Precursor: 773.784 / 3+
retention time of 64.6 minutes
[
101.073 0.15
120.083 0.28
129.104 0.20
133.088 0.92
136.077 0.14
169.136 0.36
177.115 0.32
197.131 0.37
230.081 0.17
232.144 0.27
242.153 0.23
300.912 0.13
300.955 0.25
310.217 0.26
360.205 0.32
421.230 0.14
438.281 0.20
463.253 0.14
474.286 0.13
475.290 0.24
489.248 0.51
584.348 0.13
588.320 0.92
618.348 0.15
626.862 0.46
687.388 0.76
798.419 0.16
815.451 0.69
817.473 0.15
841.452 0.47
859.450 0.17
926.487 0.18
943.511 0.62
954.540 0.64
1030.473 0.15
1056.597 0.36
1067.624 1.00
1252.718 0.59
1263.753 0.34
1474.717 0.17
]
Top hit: KIN[Deamidated]NIQEILPVLQQVVEQGR (weak) or KINN[Deamidated]IQEILPVLQQVVEQGR (weak)
Precursor neutral mass: 2318.330 Da
Fragment annotation for the leading candidate:
101.073,Imm-Q
169.136,int PV-CO
197.131,int PV
230.081,int N[Deamidated]N
232.144,y2
242.153,int IQ
310.217,int LPV
360.205,y3
421.230,b7(2+)
438.281,int PVLQ
463.253,y8-H2O(2+)
489.248,y4
584.348,b5
588.320,y5
618.348,y11-NH3(2+)
626.862,y11(2+)
687.388,y6
798.419,y7-NH3
815.451,y7
841.452,b7
926.487,y8-NH3
943.511,y8
954.540,b8
1056.597,y9
1067.624,b9
1252.718,y11
1263.753,b11

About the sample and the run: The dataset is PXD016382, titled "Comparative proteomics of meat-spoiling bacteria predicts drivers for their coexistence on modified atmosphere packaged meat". Sample details: material: bacterial cells; medium: meat simulation medium; time: exponential growth phase. Proteolytic enzyme: trypsin. The measurements used Q Exactive HF-X as the mass spectrometer and HCD for fragmentation.